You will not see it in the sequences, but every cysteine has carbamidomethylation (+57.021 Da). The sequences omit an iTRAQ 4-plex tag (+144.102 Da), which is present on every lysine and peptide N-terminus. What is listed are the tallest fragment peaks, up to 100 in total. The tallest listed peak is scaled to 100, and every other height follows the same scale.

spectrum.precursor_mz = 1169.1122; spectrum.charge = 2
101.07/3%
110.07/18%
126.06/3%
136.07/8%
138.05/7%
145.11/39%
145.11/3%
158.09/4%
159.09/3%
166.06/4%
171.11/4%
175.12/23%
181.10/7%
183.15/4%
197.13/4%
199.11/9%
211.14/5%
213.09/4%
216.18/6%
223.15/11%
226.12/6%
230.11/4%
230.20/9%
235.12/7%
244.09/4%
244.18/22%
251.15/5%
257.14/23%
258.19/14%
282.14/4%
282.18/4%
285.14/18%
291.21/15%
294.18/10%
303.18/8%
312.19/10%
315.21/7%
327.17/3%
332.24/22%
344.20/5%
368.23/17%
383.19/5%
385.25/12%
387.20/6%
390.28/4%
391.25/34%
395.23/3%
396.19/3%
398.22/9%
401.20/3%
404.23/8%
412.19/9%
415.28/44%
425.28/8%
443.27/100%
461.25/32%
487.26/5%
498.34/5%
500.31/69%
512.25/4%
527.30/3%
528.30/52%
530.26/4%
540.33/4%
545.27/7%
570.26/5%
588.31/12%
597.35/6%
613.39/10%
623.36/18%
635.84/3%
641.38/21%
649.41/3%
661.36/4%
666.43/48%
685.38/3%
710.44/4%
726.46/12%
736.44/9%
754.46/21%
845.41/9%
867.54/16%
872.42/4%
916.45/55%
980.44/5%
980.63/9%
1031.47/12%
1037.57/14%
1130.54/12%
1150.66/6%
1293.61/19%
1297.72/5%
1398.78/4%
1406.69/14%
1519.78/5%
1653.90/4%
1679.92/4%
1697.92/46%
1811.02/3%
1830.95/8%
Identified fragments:
ion	m/z
immonium Q	101.07
immonium Y	136.07
cleaved tag	145.11
y1-NH3	158.09
y1	175.12
a1	230.20
int. DAG	244.09
b1	258.19
int. PTL-H2O	294.18
y2	303.18
int. PTL	312.19
b2	315.21
int. QPT	327.17
y3-NH3	387.20
y3	404.23
a3	415.28
int. PTLL	425.28
b3	443.27
y4-CH4SO	487.26
b4	540.33
y5-CH4SO	588.31
b5-H2O	623.36
b5	641.38
a6	726.46
b6-H2O	736.44
b6	754.46
y8-CH4SO	845.41
b7	867.54
y9-CH4SO	916.45
y9	980.44
b8	980.63
y10-CH4SO	1031.47
y11-CH4SO	1130.54
y12-CH4SO	1293.61
y13-CH4SO	1406.69
y14-CH4SO	1519.78
y17-CH4SO	1830.95
Putative peptide: IGQPTLLLYVDAGAETM(+15.99)TQR (almost certain)
Theoretical neutral mass: 2336.2168 Da
Stretches of unproven order: Y9-D11, A12-M17

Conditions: The biological source of the sample is Mus musculus. The sample: material: sperm; itraq mix: Cmtm4 knockout and wild type. Peptides were generated by digestion with trypsin. The instrument in this experiment was Q Exactive.